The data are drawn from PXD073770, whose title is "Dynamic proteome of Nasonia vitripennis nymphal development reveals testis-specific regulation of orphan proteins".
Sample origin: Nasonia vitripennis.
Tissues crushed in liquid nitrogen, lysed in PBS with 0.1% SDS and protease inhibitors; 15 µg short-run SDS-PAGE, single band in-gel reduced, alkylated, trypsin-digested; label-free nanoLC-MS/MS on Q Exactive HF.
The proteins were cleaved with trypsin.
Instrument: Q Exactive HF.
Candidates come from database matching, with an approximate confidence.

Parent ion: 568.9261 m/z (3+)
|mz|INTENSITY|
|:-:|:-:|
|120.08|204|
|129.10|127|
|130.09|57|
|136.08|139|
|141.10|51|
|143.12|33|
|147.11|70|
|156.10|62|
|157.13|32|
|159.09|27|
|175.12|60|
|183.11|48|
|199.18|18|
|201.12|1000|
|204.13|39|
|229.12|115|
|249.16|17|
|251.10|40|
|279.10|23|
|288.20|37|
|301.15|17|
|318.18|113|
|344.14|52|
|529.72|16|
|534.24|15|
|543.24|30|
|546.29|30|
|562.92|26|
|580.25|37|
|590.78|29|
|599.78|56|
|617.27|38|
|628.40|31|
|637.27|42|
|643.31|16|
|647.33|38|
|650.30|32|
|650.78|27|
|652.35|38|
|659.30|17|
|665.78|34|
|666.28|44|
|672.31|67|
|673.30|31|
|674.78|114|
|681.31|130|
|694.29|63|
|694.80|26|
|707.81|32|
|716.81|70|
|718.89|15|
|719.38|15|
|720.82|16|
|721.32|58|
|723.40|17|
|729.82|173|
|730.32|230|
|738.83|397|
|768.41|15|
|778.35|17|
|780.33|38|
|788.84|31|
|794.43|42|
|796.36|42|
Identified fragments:
129.10,y1-18
130.09,y1-17
136.08,imm(Y)
147.11,y1
201.12,a2
204.13,y2
229.12,b2
251.10,int. DY-28
279.10,int. DY
301.15,y3-17
318.18,y3
344.14,b3
534.24,y10-18(2+)
543.24,y10(2+)
546.29,y5
562.92,parent-18(3+)
590.78,y11-18(2+)
599.78,y11(2+)
647.33,y6
672.31,y12-18(2+)
681.31,y12(2+)
729.82,y13-18(2+)
730.32,y13-17(2+)
738.83,y13(2+)
778.35,b7
Leading candidate: DIDYLASIETLDNGK with a calcium ion in place of two protons (+37.947 Da); the site is not settled
Confidence: 90%
Taxon: Nasonia vitripennis